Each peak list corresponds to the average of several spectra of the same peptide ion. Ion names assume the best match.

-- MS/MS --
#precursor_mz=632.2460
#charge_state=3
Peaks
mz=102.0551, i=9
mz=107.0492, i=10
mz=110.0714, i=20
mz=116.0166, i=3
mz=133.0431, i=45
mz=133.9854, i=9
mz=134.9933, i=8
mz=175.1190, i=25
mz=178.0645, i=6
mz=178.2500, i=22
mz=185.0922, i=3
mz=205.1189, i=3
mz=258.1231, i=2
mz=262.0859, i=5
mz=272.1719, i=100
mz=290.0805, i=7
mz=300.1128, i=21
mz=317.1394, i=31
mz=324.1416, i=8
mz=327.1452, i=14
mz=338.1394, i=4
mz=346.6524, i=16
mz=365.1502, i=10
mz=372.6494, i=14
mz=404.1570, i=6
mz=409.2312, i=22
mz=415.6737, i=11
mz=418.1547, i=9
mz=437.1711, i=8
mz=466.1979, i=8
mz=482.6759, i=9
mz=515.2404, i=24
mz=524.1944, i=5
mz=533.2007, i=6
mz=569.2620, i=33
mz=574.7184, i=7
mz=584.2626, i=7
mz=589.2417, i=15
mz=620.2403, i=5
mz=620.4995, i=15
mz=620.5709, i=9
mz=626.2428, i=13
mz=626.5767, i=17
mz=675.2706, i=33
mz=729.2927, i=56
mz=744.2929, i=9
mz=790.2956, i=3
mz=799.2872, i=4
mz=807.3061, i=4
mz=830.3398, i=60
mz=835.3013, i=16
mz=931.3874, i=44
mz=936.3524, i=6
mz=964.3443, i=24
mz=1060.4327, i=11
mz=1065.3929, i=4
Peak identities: 175.1190 is y1, 272.1719 is y2, 409.2312 is y3, 205.1189 is y3^2, 569.2620 is y4, 729.2927 is y5, 365.1502 is y5^2, 830.3398 is y6, 415.6737 is y6^2, 931.3874 is y7, 466.1979 is y7^2, 1060.4327 is y8, 317.1394 is b2, 515.2404 is b4, 258.1231 is b4^2, 675.2706 is b5, 338.1394 is b5^2, 835.3013 is b6, 418.1547 is b6^2, 964.3443 is b7, 482.6759 is b7^2, 1065.3929 is b8, 533.2007 is b8^2, 300.1128 is b2-NH3, 524.1944 is b8-H2O^2, 574.7184 is b9-H2O^2, 133.0431 is a1, 807.3061 is a6, 936.3524 is a7, 626.2428 is p-H2O^3, 626.5767 is p-NH3^3, 262.0859 is TC[Carbamidomethyl] internal, 290.0805 is C[Carbamidomethyl]E internal, 102.0551 is imm. E, 110.0714 is imm. H
Best hit: C[Carbamidomethyl]RPTC[Carbamidomethyl]C[Carbamidomethyl]ETTC[Carbamidomethyl]C[Carbamidomethyl]HPR
Confidence: very strong, 99%
Lower-ranked matches: nothing close
Modifications: carbamidomethylation on C1, carbamidomethylation on C5, carbamidomethylation on C6, carbamidomethylation on C10 and carbamidomethylation on C11
Chemical formula: C70H115N27O25S5
Explained intensity: 78%
Cleavages seen: 11 of 13
Source protein: Keratin-associated protein 4-7 (KRTAP4-7, Q9BYR0)
Residues: 65-78
Order taken from the database: C1-R2, P3-T4

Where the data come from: Sample from Homo sapiens. The experiment used HCD for fragmentation.